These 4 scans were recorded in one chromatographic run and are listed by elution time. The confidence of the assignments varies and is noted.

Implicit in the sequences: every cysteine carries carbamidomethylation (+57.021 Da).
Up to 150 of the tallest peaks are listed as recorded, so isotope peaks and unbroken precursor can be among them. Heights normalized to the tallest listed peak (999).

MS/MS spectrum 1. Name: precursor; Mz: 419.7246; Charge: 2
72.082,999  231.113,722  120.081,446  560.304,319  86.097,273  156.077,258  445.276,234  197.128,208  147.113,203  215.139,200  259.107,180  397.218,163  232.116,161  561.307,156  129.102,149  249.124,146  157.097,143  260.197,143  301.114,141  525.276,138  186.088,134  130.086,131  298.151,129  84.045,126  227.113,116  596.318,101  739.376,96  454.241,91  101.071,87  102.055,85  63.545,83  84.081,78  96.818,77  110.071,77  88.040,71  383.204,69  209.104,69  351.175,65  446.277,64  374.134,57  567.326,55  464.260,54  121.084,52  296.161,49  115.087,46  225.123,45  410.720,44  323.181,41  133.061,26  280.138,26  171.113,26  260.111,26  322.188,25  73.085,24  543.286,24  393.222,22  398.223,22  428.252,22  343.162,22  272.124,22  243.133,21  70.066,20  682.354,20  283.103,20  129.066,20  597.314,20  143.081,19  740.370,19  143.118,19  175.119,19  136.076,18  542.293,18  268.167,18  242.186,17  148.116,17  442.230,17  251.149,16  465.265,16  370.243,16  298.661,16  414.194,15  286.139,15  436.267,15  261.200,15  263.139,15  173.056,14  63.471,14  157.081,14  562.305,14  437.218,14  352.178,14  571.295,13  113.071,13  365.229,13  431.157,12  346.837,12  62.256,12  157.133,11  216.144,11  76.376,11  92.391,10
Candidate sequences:
* ELAAAHLN 65%
* something unlisted 35%
Fragment assignments: 84.05 [imm E-H2O] | 86.10 [imm L/I] | 102.06 [a1] | 110.07 [imm H] | 133.06 [y1] | 215.14 [a2] | 216.14 [a2 13C] | 225.12 [b2-H2O] | 243.13 [b2] | 263.14 [y5²⁺] | 296.16 [b3-H2O] | 298.66 [y6²⁺] | 383.20 [y3] | 410.72 [prec-H2O²⁺] | 437.22 [y4-NH3] | 454.24 [y4] | 525.28 [y5] | 596.32 [y6]

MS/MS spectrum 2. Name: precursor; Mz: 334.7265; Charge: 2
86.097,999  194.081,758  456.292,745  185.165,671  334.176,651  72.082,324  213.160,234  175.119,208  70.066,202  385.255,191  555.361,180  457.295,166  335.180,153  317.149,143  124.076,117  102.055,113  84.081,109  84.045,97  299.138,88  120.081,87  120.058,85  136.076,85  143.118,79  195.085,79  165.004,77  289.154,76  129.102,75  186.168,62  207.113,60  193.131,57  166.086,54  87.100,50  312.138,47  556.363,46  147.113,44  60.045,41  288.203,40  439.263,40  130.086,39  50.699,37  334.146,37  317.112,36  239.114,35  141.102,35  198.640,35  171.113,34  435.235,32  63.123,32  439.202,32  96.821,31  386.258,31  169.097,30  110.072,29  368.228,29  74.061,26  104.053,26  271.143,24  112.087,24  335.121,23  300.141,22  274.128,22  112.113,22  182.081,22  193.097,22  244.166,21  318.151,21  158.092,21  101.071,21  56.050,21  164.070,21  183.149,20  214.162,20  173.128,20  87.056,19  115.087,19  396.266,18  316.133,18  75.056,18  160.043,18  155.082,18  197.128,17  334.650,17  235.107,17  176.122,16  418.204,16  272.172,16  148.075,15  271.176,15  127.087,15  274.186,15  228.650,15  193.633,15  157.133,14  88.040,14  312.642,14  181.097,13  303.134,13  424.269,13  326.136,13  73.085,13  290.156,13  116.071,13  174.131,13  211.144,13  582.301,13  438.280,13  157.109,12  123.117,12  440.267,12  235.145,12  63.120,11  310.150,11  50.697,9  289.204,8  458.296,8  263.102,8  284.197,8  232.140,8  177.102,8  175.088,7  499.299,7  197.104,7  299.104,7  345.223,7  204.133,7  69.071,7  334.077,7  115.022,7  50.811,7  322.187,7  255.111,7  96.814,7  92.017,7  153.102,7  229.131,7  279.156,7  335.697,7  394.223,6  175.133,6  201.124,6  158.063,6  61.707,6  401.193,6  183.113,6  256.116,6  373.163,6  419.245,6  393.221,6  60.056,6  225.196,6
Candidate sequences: not identified

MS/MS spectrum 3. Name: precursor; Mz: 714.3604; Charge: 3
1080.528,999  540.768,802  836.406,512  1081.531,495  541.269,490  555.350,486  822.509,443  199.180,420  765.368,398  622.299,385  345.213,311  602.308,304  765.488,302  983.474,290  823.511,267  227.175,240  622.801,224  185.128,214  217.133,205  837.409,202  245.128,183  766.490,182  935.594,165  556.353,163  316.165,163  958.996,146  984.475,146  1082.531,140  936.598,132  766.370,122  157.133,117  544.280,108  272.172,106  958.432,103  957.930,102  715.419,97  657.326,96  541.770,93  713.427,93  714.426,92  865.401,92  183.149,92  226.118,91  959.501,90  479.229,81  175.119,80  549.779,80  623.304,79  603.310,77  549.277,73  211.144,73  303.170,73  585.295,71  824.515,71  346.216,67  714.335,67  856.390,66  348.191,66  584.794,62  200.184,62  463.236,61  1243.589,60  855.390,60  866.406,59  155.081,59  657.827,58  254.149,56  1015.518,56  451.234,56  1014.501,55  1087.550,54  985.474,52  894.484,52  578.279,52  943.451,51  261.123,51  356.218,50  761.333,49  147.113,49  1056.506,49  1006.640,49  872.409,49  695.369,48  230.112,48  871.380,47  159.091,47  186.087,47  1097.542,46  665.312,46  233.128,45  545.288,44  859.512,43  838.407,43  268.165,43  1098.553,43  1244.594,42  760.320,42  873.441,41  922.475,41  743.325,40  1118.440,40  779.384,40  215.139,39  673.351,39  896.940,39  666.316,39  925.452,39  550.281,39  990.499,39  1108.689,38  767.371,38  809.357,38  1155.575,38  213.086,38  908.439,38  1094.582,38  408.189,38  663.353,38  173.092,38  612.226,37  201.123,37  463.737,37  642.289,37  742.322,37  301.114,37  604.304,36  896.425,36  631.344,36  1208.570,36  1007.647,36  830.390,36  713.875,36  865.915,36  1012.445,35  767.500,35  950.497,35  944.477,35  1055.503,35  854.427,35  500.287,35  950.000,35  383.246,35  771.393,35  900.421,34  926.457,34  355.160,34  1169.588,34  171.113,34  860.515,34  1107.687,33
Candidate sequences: none found

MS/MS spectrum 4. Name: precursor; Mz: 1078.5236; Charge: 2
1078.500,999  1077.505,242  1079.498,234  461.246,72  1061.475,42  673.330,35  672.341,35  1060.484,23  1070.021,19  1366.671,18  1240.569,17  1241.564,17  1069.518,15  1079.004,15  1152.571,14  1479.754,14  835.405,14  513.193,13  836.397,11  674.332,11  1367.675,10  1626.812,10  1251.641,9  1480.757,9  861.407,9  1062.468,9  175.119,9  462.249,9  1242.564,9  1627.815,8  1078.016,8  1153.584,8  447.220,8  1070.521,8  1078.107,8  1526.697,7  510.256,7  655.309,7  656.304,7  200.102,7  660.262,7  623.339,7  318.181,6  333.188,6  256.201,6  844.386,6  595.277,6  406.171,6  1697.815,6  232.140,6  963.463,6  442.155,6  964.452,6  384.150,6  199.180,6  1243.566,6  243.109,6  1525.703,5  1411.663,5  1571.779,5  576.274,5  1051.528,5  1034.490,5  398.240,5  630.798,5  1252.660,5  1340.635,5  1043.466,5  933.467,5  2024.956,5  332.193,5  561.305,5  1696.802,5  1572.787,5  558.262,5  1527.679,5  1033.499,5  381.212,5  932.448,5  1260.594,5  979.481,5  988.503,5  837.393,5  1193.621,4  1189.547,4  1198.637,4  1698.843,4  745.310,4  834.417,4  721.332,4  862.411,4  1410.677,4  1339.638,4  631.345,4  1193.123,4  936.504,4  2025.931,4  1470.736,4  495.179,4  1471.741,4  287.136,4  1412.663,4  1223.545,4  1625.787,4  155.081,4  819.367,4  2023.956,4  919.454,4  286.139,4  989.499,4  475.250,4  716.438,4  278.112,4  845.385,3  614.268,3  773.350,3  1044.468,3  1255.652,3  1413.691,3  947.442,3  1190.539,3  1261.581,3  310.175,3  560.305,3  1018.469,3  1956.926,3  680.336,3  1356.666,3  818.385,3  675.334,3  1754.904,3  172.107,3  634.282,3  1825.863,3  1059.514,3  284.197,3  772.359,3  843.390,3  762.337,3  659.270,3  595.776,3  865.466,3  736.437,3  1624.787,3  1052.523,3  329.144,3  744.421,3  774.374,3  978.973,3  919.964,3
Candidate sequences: no confident match

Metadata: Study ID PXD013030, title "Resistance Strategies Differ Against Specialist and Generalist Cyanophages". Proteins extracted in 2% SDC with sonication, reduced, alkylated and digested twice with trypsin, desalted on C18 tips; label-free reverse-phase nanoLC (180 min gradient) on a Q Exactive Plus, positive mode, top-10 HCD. The digesting enzyme was trypsin. Frag. method: HCD.